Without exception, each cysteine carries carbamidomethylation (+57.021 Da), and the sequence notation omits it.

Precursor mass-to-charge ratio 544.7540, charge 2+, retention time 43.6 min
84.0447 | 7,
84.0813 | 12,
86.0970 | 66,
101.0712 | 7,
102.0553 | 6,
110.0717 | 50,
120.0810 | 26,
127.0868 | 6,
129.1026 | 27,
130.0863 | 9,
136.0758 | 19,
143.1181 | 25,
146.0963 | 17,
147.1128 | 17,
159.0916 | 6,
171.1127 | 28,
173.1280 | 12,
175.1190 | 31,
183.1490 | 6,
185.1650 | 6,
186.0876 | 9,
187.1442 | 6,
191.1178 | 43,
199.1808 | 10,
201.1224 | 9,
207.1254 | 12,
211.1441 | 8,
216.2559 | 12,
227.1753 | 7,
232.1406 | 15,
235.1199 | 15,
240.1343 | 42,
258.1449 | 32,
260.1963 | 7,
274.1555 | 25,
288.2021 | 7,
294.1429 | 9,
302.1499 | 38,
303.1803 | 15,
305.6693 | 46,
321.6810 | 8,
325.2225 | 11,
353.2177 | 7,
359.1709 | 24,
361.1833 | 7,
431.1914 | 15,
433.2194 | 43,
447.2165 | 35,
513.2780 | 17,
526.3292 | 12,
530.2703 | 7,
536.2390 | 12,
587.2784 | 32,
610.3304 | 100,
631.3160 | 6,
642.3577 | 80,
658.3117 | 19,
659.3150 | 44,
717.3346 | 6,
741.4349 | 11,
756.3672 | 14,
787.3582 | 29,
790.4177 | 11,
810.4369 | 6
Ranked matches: {"(+26.02)-FQEAPEEGR": 0.85}
Modifications: an acetaldehyde adduct on the N-terminus | Precursor error: +0.0 ppm | Explained intensity: 23% | Bond coverage: 6 of 8 | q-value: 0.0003 | Taxon: Mus musculus
Assigned peaks:
- 302.1499: b2
- 587.2784: y5
- 175.1190: y1
- 787.3582: y7
- 120.0810: F immonium
- 274.1555: a2
- 658.3117: y6
- 146.0963: a1
- 232.1406: y2
- 431.1914: b3
- 536.2390: precursor-NH3 2+
- 294.1429: y5 2+
- 101.0712: Q immonium
- 84.0447: E-H2O immonium
- 361.1833: y3
- 102.0553: E immonium

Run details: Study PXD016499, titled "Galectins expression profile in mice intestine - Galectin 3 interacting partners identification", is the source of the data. Species sampled: Mus musculus. Sample conditions: strain: C57BL/6; material: jejunum enterocytes. The protease here was trypsin. Fragmentation | HCD.